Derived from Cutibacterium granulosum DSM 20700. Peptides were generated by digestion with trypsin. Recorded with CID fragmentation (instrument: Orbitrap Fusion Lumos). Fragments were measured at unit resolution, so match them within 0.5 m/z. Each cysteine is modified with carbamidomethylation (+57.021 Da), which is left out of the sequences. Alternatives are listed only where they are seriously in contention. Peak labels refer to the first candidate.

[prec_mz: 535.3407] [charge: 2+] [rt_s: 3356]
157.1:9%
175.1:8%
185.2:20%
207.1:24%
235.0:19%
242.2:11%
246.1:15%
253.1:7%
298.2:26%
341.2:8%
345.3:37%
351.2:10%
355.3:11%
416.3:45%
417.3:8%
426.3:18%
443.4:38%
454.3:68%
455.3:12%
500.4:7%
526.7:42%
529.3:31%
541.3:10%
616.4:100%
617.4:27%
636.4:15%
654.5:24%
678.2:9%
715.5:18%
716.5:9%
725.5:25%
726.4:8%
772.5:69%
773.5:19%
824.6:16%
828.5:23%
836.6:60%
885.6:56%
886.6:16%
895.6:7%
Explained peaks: {"175.1": "y1 +R", "246.1": "y2 +A", "345.3": "y3 +V", "416.3": "y4 +A", "529.3": "y5 +L", "616.4": "y6 +S", "715.5": "y7 +V", "772.5": "y8 +G", "885.6": "y9 +L", "443.4": "y9²⁺", "185.2": "b2 +AI", "298.2": "b3 +L", "355.3": "b4 +G", "454.3": "b5 +V", "541.3": "b6 +S", "654.5": "b7 +L", "725.5": "b8 +A", "824.6": "b9 +V", "895.6": "b10 +A", "636.4": "b7-H2O", "426.3": "a5", "157.1": "y1-H2O or a2", "526.7": "precursor-H2O²⁺", "417.3": "y4+i", "455.3": "b5+i", "617.4": "y6+i", "716.5": "y7+i", "726.4": "b8+i", "773.5": "y8+i", "886.6": "y9+i"}
Top candidate: AILGVSLAVAR, very high
Mods: none
Calculated mass: 1068.6655 Da
Intensity explained: 82%
Bonds covered: 9 of 10
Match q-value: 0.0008
Protein match: Enolase (eno, U1F899)
Location: 110-120
Measured neutral mass: 1068.667 Da